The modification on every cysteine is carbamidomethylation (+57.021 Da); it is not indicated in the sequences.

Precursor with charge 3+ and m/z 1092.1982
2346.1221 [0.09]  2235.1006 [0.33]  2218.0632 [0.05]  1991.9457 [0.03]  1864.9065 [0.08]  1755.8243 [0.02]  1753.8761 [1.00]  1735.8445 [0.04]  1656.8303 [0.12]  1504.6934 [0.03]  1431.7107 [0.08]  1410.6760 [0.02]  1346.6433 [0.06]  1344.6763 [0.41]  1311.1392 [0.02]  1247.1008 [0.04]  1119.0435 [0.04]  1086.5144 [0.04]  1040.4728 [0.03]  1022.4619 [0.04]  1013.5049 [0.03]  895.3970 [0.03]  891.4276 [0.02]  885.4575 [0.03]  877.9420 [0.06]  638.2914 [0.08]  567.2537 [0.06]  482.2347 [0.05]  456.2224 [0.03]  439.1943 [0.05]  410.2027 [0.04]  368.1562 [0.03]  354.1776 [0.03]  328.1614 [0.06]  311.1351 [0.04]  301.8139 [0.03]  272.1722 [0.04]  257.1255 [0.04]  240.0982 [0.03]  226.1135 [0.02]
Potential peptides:
1) QAQQQAQEQPQQQPPQSPPHQQTQQQPR (90%)
Formula: C135H212N48O48
Monoisotopic mass: 3273.5624 Da
Matched intensity: 86%
Bonds covered: 10 of 27
Source protein: Gelsolin (SMACR_02222, A0A8S8ZRN0)
Residues: 1393-1420
Protein's organism: Sordaria macrospora
Observed mass: 3273.573 Da
Labelled peaks:
y2	272.1722
y7	885.4575
y8	1013.5049
y11	1344.6763
y12	1431.7107
y14	1656.8303
y15	1753.8761
y19	2235.1006
b3	328.1614
b4	456.2224
b9	1040.4728
y16-NH3	1864.9065
y19-NH3	2218.0632
y20-NH3	2346.1221
b3-NH3	311.1351
b4-NH3	439.1943
b5-NH3	567.2537
b6-NH3	638.2914
b8-NH3	895.3970
b9-H2O	1022.4619
b13-NH3	1504.6934
p-NH3+++	1086.5144
int QQ	257.1255
int QPQ	354.1776
int PPQS	410.2027
int QPQQ	482.2347

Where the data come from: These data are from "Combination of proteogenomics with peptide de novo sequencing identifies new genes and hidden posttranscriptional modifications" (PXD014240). The sample was sourced from Sordaria macrospora. Mycelium ground in liquid nitrogen, buffer extraction, ethanol precipitation, trypsin or GluC digestion; fractionated peptides on Ultimate 3000 nanoLC with Q Exactive HF, or unfractionated on Orbitrap Fusion Lumos for label-free quantification and PRM; PEAKS searches. The digestion used trypsin.